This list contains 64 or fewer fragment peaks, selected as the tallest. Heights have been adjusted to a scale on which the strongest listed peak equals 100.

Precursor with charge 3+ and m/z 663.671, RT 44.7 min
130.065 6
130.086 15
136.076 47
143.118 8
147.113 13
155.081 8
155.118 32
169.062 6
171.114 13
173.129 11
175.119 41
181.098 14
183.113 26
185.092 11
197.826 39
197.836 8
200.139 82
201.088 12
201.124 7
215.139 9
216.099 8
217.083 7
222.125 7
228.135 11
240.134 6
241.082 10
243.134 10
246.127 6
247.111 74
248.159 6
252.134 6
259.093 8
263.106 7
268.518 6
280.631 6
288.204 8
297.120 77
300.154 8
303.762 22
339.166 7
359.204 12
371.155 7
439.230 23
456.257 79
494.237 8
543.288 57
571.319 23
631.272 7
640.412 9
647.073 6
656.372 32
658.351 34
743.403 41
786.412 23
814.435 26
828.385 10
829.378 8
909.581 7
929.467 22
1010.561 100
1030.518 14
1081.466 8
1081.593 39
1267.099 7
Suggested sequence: QKEFDPTITDASLSPPSR
Confidence in the match: 99%
Next best: none found
PTMs: none | Chemical formula: C86H137N23O31 | Monoisotopic mass: 1987.9851 Da | Explained intensity: 30% | Bonds covered: 9 of 17 | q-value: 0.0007 | Protein match: Caldesmon 1 (CALD1, A0A3Q2I686) | Protein's organism: Equus caballus | Precursor neutral mass: 1987.991 Da
Peak labels: y1 175.119, y3 359.204, y4 456.257, y5 543.288, y6 656.372, y7 743.403, y8 814.435, y9 929.467, y10 1030.518, y4-NH3 439.230, b2-NH3 240.134, b3-NH3^2+ 185.092, b5-NH3 631.272, b7-H2O 828.385, b7-NH3 829.378

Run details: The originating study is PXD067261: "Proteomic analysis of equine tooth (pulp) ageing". Sample source (organism): Equus caballus. Recorded for this sample: material: dental pulp of cheek tooth; extract: guanidine hydrochloride extract. Enzyme: trypsin. The instrument used was Q Exactive HF.